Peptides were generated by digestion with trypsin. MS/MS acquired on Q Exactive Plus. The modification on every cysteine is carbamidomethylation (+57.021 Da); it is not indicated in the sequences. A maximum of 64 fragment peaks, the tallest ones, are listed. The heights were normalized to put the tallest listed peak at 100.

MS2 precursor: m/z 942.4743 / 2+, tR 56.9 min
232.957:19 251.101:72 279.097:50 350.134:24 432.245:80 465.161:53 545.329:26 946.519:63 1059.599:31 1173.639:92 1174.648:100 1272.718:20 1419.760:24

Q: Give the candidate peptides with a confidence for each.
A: DYADFVNLSSNLIGLDK
Assignment confidence: very high

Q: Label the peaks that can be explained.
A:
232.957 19 n/a
251.101 72 a2
279.097 50 b2
350.134 24 b3
432.245 80 y4
465.161 53 b4
545.329 26 y5
946.519 63 y9
1059.599 31 y10
1173.639 92 y11
1174.648 100 y11 isotope
1272.718 20 y12
1419.760 24 y13

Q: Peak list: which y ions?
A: y4, y5, y9, y10, y11, y12 and y13.